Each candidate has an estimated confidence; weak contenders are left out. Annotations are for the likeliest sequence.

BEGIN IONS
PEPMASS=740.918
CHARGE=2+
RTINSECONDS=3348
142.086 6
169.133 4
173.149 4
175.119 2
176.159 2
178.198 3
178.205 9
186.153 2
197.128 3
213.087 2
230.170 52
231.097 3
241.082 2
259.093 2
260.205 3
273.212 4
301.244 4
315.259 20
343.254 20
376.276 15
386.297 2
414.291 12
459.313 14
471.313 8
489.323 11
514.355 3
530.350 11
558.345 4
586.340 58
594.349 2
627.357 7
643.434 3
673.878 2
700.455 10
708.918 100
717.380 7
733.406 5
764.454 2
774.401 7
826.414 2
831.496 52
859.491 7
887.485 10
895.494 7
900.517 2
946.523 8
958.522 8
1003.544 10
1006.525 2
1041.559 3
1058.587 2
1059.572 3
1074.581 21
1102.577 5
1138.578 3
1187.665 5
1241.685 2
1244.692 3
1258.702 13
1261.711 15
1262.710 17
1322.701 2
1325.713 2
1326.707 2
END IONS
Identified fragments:
376.276: y1 +K[TMT6plex]
594.349: y3 +AM[Oxidation]
764.454: y5 +GL
895.494: y6 +M
1138.578: y9 +AGN[Deamidated]
343.254: b1 +[TMT6plex]-I
414.291: b2 +A
471.313: b3 +G
586.340: b4 +N[Deamidated]
717.380: b5 +M
774.401: b6 +G
887.485: b7 +L
958.522: b8 +A
459.313: y2-CH4SO
530.350: y3-CH4SO
643.434: y4-CH4SO
700.455: y5-CH4SO
831.496: y6-CH4SO
946.523: y7-CH4SO
1003.544: y8-CH4SO
1074.581: y9-CH4SO
1041.559: b9-CH4SO
315.259: a1
386.297: a2
558.345: a4
859.491: a7
708.918: prec-CH4SO^2+
230.170: whole tag
Call: [TMT6plex]-IAGN[Deamidated]MGLAM[Oxidation]K[TMT6plex] - very strong, 99%
Mods: a TMT 6/10/11-plex tag on the N-terminus, deamidation on N4, oxidation on M9 and a TMT 6/10/11-plex tag on K10
Intensity explained: 75%
Cleavages seen: 9 of 9
From protein: Sterol carrier protein 2 (Scp2, P32020)
Residues: 525-534

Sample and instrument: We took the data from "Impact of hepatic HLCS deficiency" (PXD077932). The origin of the sample is Mus musculus. Experimental condition: run type: fraction series; material: liver; genotype: Hlcs floxed; time: 24 h fasted; tmt mix: eGFP-injected control and iCre-injected Hlcs liver knockout; fraction: 8. Digested with trypsin. Instrument: Orbitrap Fusion Lumos, HCD.